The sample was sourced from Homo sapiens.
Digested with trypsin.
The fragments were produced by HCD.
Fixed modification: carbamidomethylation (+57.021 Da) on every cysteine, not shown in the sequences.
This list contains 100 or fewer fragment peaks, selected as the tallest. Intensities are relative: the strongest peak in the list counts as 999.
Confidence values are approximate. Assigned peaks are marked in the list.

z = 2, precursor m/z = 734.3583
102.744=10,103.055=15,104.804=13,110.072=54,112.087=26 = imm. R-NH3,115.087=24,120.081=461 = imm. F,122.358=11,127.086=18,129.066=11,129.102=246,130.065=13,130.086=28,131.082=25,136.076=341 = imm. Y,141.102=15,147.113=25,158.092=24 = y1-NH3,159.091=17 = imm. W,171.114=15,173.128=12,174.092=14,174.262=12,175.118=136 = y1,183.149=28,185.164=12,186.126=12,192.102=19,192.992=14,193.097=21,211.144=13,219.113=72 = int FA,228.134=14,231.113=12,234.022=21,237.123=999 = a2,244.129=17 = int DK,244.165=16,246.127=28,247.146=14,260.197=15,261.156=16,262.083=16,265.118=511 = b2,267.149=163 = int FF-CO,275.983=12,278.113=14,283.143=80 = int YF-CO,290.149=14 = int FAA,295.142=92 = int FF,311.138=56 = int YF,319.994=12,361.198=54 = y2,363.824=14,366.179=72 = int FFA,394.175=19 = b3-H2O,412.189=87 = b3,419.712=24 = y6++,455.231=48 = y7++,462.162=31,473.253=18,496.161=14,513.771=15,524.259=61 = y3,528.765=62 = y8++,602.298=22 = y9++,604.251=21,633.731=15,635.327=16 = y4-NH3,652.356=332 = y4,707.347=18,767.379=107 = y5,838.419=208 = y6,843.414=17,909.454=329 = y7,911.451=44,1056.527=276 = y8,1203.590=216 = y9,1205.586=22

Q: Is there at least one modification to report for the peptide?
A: None to report.

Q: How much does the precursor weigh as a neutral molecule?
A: 1466.702 Da. Working: subtract the proton mass 1.00728 from the m/z, then multiply by 2.

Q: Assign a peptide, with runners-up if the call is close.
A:
1) TYFFAADKYWR 99%